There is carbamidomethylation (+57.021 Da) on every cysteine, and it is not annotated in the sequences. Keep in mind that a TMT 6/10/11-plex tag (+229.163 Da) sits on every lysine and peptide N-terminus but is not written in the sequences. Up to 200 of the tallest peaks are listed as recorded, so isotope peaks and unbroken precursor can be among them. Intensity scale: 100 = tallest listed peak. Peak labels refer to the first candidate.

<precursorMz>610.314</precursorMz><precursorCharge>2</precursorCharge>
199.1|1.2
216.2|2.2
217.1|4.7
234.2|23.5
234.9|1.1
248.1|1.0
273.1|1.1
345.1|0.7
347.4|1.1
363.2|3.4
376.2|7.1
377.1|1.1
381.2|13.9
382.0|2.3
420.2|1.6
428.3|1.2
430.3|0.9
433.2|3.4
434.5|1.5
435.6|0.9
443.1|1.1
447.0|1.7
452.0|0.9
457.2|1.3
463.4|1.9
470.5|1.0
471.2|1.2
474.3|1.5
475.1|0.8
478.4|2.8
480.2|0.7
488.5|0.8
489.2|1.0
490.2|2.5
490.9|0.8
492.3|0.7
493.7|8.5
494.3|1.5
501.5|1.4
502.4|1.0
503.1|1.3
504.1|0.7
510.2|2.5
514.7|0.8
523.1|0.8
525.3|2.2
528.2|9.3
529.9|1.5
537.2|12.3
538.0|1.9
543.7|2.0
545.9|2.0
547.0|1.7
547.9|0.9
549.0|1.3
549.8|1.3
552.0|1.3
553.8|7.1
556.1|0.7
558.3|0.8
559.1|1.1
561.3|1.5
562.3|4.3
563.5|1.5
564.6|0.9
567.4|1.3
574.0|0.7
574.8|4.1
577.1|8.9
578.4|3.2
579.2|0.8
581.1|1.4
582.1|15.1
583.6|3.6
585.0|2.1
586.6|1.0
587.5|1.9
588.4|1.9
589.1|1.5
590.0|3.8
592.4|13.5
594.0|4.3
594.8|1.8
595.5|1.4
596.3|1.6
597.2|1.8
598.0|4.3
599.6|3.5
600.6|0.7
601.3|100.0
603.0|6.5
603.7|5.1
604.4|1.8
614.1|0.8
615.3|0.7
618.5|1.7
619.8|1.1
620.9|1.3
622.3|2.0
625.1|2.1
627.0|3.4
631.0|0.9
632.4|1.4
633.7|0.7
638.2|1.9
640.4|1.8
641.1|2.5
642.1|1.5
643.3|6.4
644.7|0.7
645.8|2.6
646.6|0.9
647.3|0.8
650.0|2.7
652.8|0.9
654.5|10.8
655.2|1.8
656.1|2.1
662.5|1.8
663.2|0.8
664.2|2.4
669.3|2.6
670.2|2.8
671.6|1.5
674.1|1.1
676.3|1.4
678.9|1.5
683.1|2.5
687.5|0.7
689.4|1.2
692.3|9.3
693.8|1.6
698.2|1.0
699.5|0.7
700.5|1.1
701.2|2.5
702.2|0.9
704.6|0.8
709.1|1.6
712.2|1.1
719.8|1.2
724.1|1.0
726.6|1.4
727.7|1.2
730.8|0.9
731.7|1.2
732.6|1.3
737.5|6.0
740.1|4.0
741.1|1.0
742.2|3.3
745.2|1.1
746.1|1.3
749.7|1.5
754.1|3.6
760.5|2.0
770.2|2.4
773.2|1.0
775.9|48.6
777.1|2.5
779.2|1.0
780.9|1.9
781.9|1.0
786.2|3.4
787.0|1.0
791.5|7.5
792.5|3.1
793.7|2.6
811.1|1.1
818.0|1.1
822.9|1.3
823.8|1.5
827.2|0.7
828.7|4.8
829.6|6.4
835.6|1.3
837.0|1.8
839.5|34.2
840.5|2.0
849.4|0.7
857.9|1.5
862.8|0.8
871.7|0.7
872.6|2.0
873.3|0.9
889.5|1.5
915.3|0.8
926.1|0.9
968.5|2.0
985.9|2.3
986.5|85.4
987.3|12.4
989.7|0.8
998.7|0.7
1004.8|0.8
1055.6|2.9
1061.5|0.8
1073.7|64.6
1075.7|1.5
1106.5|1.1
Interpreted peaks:
mz,ion
234.2,y2
381.2,y3
528.2,y4
643.3,y5
478.4,b2
692.3,b4
839.5,b5
986.5,b6
1073.7,b7
217.1,y2-NH3
363.2,y3-H2O
510.2,y4-H2O
968.5,b6-H2O
1055.6,b7-H2O
601.3,precursor-H2O++
840.5,b5 iso1
Likeliest peptide: TFVDFFSQ (confident)
Modifications: only the fixed ones; Molecular formula: C56[13C]4H83N10[15N]O16; Explained intensity: 45%; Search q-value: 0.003; Source protein: Very-long-chain 3-oxoacyl-CoA reductase (HSD17B12, Q53GQ0); Residues: 207-214; Taxon: Homo sapiens; Peptide ends: one end was not made by the enzyme

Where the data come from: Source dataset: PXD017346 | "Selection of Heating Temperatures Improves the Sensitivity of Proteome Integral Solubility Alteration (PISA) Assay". The biological material was derived from Homo sapiens. Recorded for this sample: material: cell line lysate. Proteins were digested with trypsin. The mass spectrometer used was Orbitrap Fusion, with CID as the fragmentation method. Expect fragment mass errors of up to 0.5 m/z.